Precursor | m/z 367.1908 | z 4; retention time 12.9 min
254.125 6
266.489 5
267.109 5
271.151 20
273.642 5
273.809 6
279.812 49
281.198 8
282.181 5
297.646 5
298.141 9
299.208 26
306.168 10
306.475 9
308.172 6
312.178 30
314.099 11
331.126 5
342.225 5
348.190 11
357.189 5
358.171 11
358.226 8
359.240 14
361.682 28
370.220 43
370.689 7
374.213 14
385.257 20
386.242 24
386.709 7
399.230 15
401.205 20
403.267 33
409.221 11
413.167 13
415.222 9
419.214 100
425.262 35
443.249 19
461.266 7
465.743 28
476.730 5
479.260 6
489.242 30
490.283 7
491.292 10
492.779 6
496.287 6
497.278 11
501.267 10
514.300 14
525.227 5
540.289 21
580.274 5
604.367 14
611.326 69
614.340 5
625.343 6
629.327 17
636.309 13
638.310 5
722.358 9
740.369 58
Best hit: KGLSQDPEADLHR
Chance of being right: 99%
Modifications: none
Precursor mass error: +1.4 ppm
Intensity explained: 54%
Bond coverage: 9 of 12
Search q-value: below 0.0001
Residues the ladder does not order: K1-L3, H12-R13
Fragment matches: y7³⁺ 279.812, b3-H2O 281.198, b3-NH3 282.181, internal PEA 298.141, b3 299.208, y5²⁺ 306.168, y2 312.178, internal SQD 331.126, y6-H2O²⁺ 361.682, y6²⁺ 370.689, b4 386.242, internal DPEA 413.167, y7²⁺ 419.214, y3 425.262, y8²⁺ 476.730, b5-H2O 496.287, b5-NH3 497.278, b5 514.300, y4 540.289, y5 611.326, b6 629.327, y6-H2O 722.358, y6 740.369

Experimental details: Source species: Myxococcus xanthus DK 1622. Recorded for this sample: strain: DK1622 background; material: cells. Digest: trypsin. Instrument and fragmentation method: Orbitrap Exploris 480, HCD.